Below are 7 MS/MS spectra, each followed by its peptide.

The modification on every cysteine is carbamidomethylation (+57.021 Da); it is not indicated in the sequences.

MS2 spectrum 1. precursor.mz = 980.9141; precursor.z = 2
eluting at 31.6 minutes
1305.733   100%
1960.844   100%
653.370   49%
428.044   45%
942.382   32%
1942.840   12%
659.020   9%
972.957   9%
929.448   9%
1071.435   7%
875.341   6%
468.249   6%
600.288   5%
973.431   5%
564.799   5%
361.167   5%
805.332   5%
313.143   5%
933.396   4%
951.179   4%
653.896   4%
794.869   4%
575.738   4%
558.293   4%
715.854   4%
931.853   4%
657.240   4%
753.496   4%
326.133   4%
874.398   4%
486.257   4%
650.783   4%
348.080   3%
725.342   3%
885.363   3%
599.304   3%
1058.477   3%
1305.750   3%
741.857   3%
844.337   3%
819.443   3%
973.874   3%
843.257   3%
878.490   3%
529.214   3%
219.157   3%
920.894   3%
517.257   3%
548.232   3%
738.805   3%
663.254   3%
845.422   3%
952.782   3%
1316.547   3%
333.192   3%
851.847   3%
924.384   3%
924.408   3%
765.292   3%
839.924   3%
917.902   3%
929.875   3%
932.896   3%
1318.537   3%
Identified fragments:
333.19,y3
468.25,b5-H2O
486.26,b5
725.34,b7-H2O
885.36,y7
924.38,y16^2
942.38,y8
1058.48,b10-H2O
1071.44,y9
1960.84,precursor
Peptide: LVEGSCPFEGCNYDSAR
Reliability: probable
Share of listed intensity explained: 29%
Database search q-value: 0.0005

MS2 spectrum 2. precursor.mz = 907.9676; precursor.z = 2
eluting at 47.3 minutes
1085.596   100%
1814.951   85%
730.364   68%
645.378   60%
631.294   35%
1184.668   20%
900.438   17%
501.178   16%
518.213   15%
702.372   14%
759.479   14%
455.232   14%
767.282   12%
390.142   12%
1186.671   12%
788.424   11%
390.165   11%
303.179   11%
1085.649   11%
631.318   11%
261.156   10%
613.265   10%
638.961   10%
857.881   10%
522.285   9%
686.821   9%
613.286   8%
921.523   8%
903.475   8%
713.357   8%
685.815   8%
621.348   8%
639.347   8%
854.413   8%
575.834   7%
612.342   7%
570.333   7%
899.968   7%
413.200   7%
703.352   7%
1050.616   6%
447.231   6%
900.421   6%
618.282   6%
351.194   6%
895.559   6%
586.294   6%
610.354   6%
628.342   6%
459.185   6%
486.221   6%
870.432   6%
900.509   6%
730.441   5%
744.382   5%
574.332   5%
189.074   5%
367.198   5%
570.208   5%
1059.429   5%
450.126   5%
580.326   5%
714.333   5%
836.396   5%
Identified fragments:
501.18,b5-NH3
518.21,b5
613.29,b6-H2O
631.29,b6
702.37,a7
730.36,b7
788.42,y7
1085.60,y10
1184.67,y11
1814.95,precursor
Peptide: CTGAQIVPSIDQLTSPK
Reliability: probable
Share of listed intensity explained: 44%
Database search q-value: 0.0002

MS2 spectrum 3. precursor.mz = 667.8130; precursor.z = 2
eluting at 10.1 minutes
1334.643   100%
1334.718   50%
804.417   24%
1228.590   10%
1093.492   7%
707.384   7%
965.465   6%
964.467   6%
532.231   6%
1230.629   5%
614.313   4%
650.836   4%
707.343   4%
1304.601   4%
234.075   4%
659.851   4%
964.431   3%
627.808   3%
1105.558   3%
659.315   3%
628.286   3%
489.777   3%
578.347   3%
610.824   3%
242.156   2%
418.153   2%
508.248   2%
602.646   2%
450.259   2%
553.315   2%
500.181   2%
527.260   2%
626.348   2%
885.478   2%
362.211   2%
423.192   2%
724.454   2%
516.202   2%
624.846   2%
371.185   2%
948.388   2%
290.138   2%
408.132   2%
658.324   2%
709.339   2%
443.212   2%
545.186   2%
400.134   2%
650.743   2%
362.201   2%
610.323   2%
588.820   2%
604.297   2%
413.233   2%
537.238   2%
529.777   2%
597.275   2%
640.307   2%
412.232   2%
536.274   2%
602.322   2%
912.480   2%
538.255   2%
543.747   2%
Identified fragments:
362.20,y4
371.19,b4
628.29,b6
707.34,y7
804.42,y8
964.43,y9
1093.49,y10
Peptide: GAIECPGCKGTGK
Reliability: probable
Share of listed intensity explained: 13%
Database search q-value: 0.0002

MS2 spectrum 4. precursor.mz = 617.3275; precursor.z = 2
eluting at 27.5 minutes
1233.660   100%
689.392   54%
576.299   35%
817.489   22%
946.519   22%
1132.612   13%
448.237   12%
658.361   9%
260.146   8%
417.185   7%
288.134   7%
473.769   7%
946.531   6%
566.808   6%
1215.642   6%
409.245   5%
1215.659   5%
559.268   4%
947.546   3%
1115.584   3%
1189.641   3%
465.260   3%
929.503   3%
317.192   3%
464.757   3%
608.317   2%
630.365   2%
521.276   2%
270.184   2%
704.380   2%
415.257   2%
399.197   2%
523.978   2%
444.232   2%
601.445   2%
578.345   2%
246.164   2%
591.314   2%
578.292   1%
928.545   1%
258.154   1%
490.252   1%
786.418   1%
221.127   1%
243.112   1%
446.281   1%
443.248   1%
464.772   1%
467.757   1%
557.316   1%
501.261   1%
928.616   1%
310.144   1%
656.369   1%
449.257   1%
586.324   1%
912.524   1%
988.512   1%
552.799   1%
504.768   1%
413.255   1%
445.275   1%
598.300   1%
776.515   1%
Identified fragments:
246.16,y2
260.15,a2
288.13,b2
317.19,y3
409.25,y7^2
417.19,b3
444.23,int WEK
448.24,y4
464.76,y8-H2O^2
465.26,y8-NH3^2
473.77,y8^2
521.28,b9-H2O^2
557.32,int WEKL
559.27,y5-NH3
566.81,y9^2
576.30,y5
608.32,precursor-H2O^2
630.37,a5
658.36,b5
689.39,y6
786.42,b6
817.49,y7
929.50,y8-NH3
946.52,y8
988.51,b8
1115.58,y9-NH3
1132.61,y9
1233.66,precursor
Peptide: TWEKLQMAAR
Reliability: secure
Share of listed intensity explained: 84%
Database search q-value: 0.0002

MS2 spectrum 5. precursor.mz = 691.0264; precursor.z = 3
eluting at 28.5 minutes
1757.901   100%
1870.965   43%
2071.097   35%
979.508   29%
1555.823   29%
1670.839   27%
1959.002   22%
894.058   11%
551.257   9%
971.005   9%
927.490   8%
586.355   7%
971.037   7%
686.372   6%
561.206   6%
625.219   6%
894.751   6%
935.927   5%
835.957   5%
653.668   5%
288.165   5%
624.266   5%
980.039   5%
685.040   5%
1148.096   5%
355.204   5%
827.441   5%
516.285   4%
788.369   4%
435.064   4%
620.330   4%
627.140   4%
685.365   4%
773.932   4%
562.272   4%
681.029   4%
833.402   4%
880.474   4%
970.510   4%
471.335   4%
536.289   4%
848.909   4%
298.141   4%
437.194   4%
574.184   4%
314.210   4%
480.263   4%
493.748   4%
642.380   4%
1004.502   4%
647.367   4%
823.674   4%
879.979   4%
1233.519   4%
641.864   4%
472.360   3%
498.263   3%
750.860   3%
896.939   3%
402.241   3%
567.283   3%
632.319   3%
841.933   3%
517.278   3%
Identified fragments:
314.21,b3
471.34,y4
498.26,b5-H2O
586.36,y5
641.86,y12^2
685.04,precursor-H2O^3
685.37,precursor-NH3^3
927.49,y18-NH3^2
970.51,y19-H2O^2
971.01,y19-NH3^2
979.51,y19^2
1555.82,y15
1670.84,y16
1757.90,y17
1870.97,y18
Peptide: LSISDSGERGPSVAEDVKPK
Reliability: probable
Share of listed intensity explained: 51%
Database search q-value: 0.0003

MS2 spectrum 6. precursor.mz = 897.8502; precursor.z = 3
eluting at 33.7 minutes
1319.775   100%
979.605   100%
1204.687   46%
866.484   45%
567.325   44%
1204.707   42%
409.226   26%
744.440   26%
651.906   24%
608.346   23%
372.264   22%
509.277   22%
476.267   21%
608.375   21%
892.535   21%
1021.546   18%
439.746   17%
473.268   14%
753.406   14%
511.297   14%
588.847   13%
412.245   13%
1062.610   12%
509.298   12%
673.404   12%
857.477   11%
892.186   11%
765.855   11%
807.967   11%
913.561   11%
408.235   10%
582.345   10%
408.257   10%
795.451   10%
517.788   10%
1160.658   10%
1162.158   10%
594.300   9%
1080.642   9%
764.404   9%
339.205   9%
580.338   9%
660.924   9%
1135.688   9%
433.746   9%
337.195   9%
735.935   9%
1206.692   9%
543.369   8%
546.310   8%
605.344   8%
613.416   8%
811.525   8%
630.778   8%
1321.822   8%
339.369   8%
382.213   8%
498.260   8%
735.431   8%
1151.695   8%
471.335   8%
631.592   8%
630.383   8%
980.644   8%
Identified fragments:
339.21,int APVA
372.26,y3
433.75,b10^2
471.34,y4
473.27,b11-H2O^2
509.28,int PAPAAT
567.33,b13^2
613.42,y6
735.43,y16-H2O^2
735.94,y16-NH3^2
744.44,y16^2
795.45,b9
811.53,y8
866.48,b10
892.19,precursor-NH3^3
979.61,y10
1062.61,b12
1080.64,y11
1151.70,y12
1160.66,b27^2
1204.69,b14
1204.71,y13-H2O
1319.78,y14
Peptide: LAKGPGGDVAPVAAPAPAATPAPTAAVPKK
Reliability: probable
Share of listed intensity explained: 54%
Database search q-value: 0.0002

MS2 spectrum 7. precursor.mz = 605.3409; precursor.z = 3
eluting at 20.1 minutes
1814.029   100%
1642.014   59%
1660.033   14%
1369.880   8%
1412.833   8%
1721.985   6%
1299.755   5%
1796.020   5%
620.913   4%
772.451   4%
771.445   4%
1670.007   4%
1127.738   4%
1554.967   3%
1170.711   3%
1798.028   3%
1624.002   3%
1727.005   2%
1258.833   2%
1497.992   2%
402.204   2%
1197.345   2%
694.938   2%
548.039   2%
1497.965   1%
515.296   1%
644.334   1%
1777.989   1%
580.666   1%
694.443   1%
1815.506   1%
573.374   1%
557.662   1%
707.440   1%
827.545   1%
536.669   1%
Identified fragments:
402.20,b4
644.33,b6
1170.71,y10
1299.76,y11
1412.83,y12
1727.01,y15
1814.03,precursor
Peptide: SSVQLEPLLPFPLVM[Oxidation]K
Reliability: probable
Share of listed intensity explained: 46%
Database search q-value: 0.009

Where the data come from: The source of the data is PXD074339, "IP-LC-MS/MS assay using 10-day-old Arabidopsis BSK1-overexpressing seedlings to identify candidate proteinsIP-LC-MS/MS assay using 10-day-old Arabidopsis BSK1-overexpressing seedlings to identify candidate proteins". The origin of the sample is Arabidopsis thaliana. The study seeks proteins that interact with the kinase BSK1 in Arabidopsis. Sample details: material: seedlings; time: 10 days; extract: anti-GFP immunoprecipitation. Cleavage enzyme: trypsin. Fragmentation: CID; instrument: timsTOF Pro.